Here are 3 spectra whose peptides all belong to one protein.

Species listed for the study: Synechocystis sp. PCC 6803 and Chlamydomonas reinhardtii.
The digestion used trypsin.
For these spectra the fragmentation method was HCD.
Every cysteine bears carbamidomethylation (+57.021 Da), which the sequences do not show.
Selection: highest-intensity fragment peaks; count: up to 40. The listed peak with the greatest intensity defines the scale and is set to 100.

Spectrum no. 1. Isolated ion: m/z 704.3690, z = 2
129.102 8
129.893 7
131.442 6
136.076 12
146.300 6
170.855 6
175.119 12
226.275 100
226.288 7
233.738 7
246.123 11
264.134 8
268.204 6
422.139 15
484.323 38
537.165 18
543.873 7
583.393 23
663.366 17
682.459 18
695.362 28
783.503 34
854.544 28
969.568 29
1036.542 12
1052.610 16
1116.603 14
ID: QYM(+15.99)DATVVPVLR (confidence 99%)
Assigned peaks:
mz,ion
484.323,y4
783.503,y7
969.568,y9
854.544,y8
695.362,parent-H2O^2+
583.393,y5
682.459,y6
537.165,b4-NH3
1052.610,y10-CH4SO
422.139,b3-NH3
1116.603,y10
175.119,y1
136.076,immonium Y
264.134,a2

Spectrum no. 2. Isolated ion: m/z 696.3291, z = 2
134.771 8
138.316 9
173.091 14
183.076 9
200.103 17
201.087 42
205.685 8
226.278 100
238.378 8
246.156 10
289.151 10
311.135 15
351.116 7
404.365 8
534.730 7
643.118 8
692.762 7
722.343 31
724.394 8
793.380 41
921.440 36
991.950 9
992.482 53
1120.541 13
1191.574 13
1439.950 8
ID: AEAQAQAAEFEAR (confidence 99%)
Assigned peaks:
mz,ion
992.482,y9
201.087,b2
793.380,y7
921.440,y8
722.343,y6
200.103,int(AQ)
173.091,a2
1191.574,y11
1120.541,y10
246.156,y2
183.076,b2-H2O

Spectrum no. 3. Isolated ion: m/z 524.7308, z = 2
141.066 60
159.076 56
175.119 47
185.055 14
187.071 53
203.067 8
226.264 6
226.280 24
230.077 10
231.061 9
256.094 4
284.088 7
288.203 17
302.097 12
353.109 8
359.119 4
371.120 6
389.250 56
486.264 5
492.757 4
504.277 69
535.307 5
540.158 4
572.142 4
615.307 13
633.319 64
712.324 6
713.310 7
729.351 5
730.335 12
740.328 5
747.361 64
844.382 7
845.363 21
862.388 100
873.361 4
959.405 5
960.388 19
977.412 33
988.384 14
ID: ADDNEDTIR (confidence 99%)
Assigned peaks:
mz,ion
862.388,y7
504.277,y4
633.319,y5
747.361,y6
159.076,a2
389.250,y3
187.071,b2
175.119,y1
977.412,y8
845.363,y7-NH3
960.388,y8-NH3
288.203,y2
615.307,y5-H2O
302.097,b3
730.335,y6-NH3
230.077,int(DN)
231.061,int(DD)
203.067,int(DD-CO)
844.382,y7-H2O
284.088,b3-H2O
959.405,y8-H2O
486.264,y4-H2O
729.351,y6-H2O
359.119,int(DNE)

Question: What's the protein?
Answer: Guanylate kinase 1 (CHLRE_08g377350v5, A0A2K3DHS7, Chlamydomonas reinhardtii).

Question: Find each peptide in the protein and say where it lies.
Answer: ADDNEDTIR (77-85), AEAQAQAAEFEAR (737-749), QYMDATVVPVLR (1036-1047).

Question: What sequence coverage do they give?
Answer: Together they cover 34 out of 1090 residues (3%).